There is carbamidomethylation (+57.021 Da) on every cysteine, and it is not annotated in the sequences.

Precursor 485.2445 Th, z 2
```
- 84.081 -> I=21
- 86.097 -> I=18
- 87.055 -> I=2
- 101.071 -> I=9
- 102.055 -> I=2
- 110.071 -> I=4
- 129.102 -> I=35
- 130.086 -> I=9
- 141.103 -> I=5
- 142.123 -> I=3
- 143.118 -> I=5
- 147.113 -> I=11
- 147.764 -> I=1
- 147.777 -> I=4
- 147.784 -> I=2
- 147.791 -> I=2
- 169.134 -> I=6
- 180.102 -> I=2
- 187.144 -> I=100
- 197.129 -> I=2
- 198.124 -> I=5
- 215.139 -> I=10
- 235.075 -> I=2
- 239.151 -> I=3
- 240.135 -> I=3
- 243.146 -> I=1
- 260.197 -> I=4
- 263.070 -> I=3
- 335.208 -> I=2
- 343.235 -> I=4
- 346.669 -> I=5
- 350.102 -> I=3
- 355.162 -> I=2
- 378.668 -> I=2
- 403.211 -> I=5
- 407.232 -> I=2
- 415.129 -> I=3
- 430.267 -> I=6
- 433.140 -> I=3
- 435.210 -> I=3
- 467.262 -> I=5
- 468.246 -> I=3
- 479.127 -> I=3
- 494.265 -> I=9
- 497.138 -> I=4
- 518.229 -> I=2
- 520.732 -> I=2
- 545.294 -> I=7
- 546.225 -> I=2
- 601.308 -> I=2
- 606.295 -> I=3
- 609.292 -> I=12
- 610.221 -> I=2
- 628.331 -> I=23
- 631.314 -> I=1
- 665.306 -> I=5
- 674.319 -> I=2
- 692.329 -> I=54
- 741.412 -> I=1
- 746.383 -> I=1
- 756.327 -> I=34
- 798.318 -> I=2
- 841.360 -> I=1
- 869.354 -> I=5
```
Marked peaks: y1 +K at 147.113, b4 at 545.294, b5 +M[+15.9949] at 692.329, b5^2+ at 346.669, y1-18 at 129.102, y1-17 at 130.086, b5-64 at 628.331, b5-18 at 674.319, immonium K-17 at 84.081
Proposed peptide: KVWMM[+15.9949]MK
Conf.: 75%
Alternative assignments: KVWM[+15.9949]MMK - 10%; other - 15%
The site of the modification is ambiguous.

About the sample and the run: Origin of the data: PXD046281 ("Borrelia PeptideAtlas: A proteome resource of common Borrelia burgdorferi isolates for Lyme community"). Organism(s): Borreliella burgdorferi. Experimental condition: run type: fraction series; strain: B31-5A4; extract: total proteome, high pH reversed-phase fractionation; fraction: fraction 2.